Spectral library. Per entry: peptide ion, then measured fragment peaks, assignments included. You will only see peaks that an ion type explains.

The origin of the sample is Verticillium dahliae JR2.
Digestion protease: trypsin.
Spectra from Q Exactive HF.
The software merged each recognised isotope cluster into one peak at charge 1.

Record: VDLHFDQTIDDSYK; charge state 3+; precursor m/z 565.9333
120.081, 0.109 <imm(F)>
129.103, 0.133 <y(1)-H2O>
130.086, 0.122 <y(1)-NH3>
136.076, 0.264 <imm(Y)>
147.113, 0.204 <y(1)>
187.108, 0.137 <a(2)>
187.145, 0.115 <int TI-CO>
201.123, 0.029 <int DL-CO>
215.103, 0.093 <b(2)>
215.138, 0.022 <int TI>
223.155, 0.044 <int LH-CO>
229.119, 0.024 <int DL>
251.150, 0.180 <int LH>
257.139, 0.026 <int HF-CO>
285.134, 0.082 <int HF>
292.165, 0.027 <y(2)-H2O>
300.083, 0.048 <int DDS-H2O>
310.175, 0.167 <y(2)>
318.093, 0.111 <int DDS>
364.171, 0.022 <b(6) 2+>
366.178, 0.180 <int DLH>
397.209, 0.338 <y(3)>
400.162, 0.092 <int HFD>
437.251, 0.048 <a(4)>
465.243, 0.111 <b(4)>
469.716, 0.029 <b(8)-H2O 2+>
512.240, 0.413 <y(4)>
609.254, 0.042 <y(5)-H2O>
612.317, 0.064 <b(5)>
627.263, 1.000 <y(5)>
676.300, 0.023 <y(11)-NH3 2+>
684.808, 0.043 <y(11) 2+>
727.338, 0.235 <b(6)>
740.347, 0.384 <y(6)>
798.856, 0.025 <y(13) 2+>
841.389, 0.181 <y(7)>
855.395, 0.146 <b(7)>
938.438, 0.150 <b(8)-H2O>
952.418, 0.086 <y(8)-NH3>
956.433, 0.031 <b(8)>
1231.543, 0.067 <y(10)>
Conf.: confident

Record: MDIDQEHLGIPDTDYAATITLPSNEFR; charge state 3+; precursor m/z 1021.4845
213.087, 0.024 <int PD>
215.140, 0.021 <int TI>
235.109, 0.016 <int YA>
247.075, 0.024 <b(2)>
298.175, 0.022 <int LPS>
314.134, 0.044 <int PDT>
322.188, 0.062 <y(2)>
428.177, 0.018 <int PSNE>
429.162, 0.206 <int PDTD>
475.186, 0.014 <b(4)>
592.226, 0.070 <int PDTDY>
652.307, 0.028 <y(5)>
663.264, 0.071 <int PDTDYA>
732.330, 0.050 <y(6)-NH3>
749.358, 1.000 <y(6)>
862.443, 0.253 <y(7)>
869.348, 0.043 <b(7)>
872.377, 0.037 <b(15) 2+>
907.897, 0.040 <b(16) 2+>
946.465, 0.016 <y(8)-NH3>
963.490, 0.808 <y(8)>
982.430, 0.079 <b(8)>
1039.450, 0.130 <b(9)>
1076.573, 0.253 <y(9)>
1124.542, 0.069 <a(10)>
1134.535, 0.014 <b(10)-H2O>
1152.535, 0.506 <b(10)>
1177.618, 0.274 <y(10)>
1230.652, 0.020 <y(11)-H2O>
1248.655, 0.181 <y(11)>
1301.673, 0.022 <y(12)-H2O>
1319.692, 0.078 <y(12)>
1364.612, 0.026 <b(12)>
1580.691, 0.178 <b(14)>
1786.797, 0.026 <a(16)>
1796.781, 0.032 <b(16)-H2O>
1814.807, 0.026 <b(16)>
1885.828, 0.037 <b(17)>
1968.866, 0.080 <b(18)-H2O>
1986.884, 0.033 <b(18)>
Conf.: confident